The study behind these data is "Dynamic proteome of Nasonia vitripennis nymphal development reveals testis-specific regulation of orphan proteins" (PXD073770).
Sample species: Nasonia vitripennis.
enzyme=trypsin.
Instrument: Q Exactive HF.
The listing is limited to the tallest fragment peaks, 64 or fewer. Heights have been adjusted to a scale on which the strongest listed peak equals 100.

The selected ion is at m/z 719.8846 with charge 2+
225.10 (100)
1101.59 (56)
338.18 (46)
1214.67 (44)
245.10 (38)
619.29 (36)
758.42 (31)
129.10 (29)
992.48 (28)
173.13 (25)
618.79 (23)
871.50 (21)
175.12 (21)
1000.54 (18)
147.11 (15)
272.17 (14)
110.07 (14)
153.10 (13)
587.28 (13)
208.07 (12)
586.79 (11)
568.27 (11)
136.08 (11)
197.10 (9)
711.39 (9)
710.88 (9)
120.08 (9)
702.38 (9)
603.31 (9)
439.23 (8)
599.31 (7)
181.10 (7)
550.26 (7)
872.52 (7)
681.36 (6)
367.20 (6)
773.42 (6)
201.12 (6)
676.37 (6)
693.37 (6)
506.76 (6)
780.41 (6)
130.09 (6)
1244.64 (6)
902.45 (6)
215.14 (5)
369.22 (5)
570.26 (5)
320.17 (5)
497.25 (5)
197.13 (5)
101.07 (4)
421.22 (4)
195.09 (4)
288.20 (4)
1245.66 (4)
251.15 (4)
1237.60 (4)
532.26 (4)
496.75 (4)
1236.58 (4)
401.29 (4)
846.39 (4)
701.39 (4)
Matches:
#1 SHLTEIGNGEILR [0.99]
Chemical formula: C61H103N19O21 | Bond coverage: 9 of 12 | Order not fixed by the main ion series: G7-E10
Peak labels:
* 175.12 = y1 +R
* 288.20 = y2 +L
* 401.29 = y3 +I
* 758.42 = y7
* 871.50 = y8 +I
* 1000.54 = y9 +E
* 1101.59 = y10 +T
* 1214.67 = y11 +L
* 676.37 = y12²⁺ +H
* 225.10 = b2 +SH
* 338.18 = b3 +L
* 439.23 = b4 +T
* 568.27 = b5 +E
* 681.36 = b6 +I
* 320.17 = b3-H2O
* 421.22 = b4-H2O
* 550.26 = b5-H2O
* 197.10 = a2
* 710.88 = parent-H2O²⁺
* 197.13 = int LT-H2O
* 215.14 = int LT
* 251.15 = int HL
* 110.07 = Imm-H
* 711.39 = parent-H2O²⁺ isotope
Probable co-eluting peptide: SLPM(+15.99)PDHYIGYK [z=2] - y1 147.11, b2 201.12, y3 367.20, y6 780.41, y8 992.48, y10 1236.58